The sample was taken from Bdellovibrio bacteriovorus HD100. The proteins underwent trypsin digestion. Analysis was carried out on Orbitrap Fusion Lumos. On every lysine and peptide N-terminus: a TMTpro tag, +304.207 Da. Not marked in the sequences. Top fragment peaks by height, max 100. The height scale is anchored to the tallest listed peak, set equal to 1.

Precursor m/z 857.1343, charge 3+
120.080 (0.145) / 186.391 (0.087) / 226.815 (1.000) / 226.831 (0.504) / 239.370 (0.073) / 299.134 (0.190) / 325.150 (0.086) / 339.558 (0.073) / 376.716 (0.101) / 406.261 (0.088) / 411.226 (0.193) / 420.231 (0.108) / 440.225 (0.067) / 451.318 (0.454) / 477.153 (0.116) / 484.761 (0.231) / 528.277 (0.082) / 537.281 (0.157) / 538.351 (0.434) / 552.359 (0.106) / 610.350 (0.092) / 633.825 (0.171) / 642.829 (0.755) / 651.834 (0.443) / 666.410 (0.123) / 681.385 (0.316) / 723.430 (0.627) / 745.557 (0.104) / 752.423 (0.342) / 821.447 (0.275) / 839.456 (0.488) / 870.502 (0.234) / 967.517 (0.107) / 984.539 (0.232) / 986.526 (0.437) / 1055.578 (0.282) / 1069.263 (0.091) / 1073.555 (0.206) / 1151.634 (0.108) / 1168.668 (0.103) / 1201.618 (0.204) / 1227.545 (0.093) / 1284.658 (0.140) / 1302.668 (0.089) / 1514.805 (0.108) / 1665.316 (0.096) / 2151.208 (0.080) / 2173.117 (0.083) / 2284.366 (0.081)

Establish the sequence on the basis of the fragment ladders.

Precursor m/z = 857.1343, charge = 3+, neutral mass = 2568.381 Da.

Series: y; read from: C-terminus; start: water plus a proton (19.018):
y1 451.318: +432.300 = K(+304.21)
y2 538.351: +87.033 = S
y3 666.410: +128.059 = Q
y4 723.430: +57.020 = G
y5 870.502: +147.072 = F
y6 984.539: +114.037 = N
y7 1055.578: +71.039 = A
y8 1168.668: +113.090 = L/I
Interval from the last y ion to the full peptide (MH+): 1400.72 = a stretch that the mass alone does not identify

Start at 1.007 (a proton) and follow the b series from the N-terminus:
b1 406.261: +405.254 = T with the terminal +304.21
b3 610.350: +204.089 = perhaps F + G (order unknown)
b4 681.385: +71.035 = A
b5 752.423: +71.038 = A
b6 839.456: +87.033 = S
b7 986.526: +147.070 = F
b8 1073.555: +87.029 = S
b9 1201.618: +128.063 = Q
b10 1302.668: +101.050 = T
b12 1514.805: +212.137 = perhaps L/I + V (order unknown)

b 1302.668 plus y 1168.668 differs from the neutral mass plus two protons by 99.06 = V

Together the steps give T[gap 204.089]AASFSQTVLANFGQSK, with each open stretch written as its mass. L stands for leucine or isoleucine, which have the same mass.

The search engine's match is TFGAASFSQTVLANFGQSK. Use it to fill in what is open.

204.089: FG, 204.090 by calculation
Its calculated mass is 2568.383 Da, and the precursor gives 2568.381.

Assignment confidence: 0.99
Interpreted peaks: 723.430 is y4 | 839.456 is b6 | 451.318 is y1 | 986.526 is b7 | 538.351 is y2 | 752.423 is b5 | 681.385 is b4 | 1055.578 is y7 | 821.447 is b6-H2O | 870.502 is y5 | 984.539 is y6 | 1073.555 is b8 | 1201.618 is b9 | 120.080 is Imm-F | 1284.658 is b10-H2O | 666.410 is y3 | 1514.805 is b12 | 1151.634 is y8-NH3 | 967.517 is y6-NH3 | 1168.668 is y8 | 610.350 is b3 | 1302.668 is b10 | 406.261 is b1